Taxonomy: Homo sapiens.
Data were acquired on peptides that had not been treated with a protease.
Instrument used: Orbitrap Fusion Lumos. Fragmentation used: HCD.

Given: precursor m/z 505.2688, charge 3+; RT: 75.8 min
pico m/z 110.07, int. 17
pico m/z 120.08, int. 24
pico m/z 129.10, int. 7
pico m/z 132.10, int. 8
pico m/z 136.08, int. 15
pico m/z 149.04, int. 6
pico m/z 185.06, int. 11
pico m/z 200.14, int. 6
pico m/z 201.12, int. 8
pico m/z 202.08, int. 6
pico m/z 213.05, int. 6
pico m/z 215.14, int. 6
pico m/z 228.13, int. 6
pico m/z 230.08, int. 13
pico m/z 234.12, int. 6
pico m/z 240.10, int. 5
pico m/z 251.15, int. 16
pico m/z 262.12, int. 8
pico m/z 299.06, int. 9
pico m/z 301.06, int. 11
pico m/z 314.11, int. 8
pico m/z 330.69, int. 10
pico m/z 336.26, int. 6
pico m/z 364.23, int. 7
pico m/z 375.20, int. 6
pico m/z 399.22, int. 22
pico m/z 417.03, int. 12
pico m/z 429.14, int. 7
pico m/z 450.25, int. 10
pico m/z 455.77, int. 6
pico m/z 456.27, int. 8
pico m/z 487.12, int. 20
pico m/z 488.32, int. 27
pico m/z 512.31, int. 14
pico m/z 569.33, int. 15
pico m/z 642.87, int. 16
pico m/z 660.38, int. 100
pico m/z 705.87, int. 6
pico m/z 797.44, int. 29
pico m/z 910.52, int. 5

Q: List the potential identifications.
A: DNFNLLHPIFQR
Est. probability: 99%

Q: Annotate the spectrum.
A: [(110.07, "imm(H)"), (120.08, "imm(F)"), (200.14, "internal NL-CO"), (202.08, "a2"), (213.05, "b2-NH3"), (228.13, "internal NL"), (230.08, "b2"), (234.12, "internal NF-CO"), (251.15, "internal LH"), (262.12, "internal NF"), (330.69, "y5²⁺"), (364.23, "internal LLH"), (375.20, "internal FNL"), (399.22, "y6²⁺"), (450.25, "y3"), (455.77, "y7²⁺"), (512.31, "y8²⁺"), (569.33, "y9²⁺"), (642.87, "y10²⁺"), (660.38, "y5"), (797.44, "y6"), (910.52, "y7")]